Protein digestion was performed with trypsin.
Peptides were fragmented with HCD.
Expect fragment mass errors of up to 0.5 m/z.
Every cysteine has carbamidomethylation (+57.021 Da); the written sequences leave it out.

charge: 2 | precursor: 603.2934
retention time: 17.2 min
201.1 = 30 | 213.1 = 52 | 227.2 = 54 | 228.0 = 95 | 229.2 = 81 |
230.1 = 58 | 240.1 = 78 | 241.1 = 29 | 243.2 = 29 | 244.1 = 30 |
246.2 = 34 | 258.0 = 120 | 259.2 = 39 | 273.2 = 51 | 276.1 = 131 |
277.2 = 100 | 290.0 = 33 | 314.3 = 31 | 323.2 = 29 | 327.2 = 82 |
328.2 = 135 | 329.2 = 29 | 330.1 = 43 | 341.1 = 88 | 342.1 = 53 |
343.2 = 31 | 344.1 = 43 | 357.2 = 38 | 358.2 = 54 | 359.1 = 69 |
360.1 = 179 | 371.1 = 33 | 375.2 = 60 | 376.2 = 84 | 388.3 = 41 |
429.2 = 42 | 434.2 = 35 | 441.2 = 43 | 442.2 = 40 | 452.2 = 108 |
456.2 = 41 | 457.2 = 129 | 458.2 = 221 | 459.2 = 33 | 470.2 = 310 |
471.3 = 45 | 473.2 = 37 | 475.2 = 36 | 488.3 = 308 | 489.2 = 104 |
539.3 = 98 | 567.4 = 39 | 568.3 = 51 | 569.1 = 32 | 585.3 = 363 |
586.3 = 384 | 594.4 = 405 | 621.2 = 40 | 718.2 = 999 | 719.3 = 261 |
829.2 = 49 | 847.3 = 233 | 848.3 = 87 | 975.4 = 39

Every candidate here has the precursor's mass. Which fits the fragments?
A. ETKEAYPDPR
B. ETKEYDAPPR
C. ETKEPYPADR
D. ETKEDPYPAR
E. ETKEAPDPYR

C, ETKEPYPADR.

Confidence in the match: secure
Matched peaks: 718.2 = y6 | 594.4 = parent-H2O 2+ | 585.3 = b5 | 470.2 = b4-H2O | 488.3 = b4 | 719.3 = y6 iso1 | 847.3 = y7 | 458.2 = y4 | 489.2 = b4 iso1 | 341.1 = b3-H2O | 848.3 = y7 iso1 | 359.1 = b3 | 213.1 = b2-H2O | 568.3 = b5-NH3 | 273.2 = y2-NH3 | 441.2 = y4-NH3 | 344.1 = y3-NH3 | 621.2 = y5 | 975.4 = y8 | 290.0 = y2 | 459.2 = y4 iso1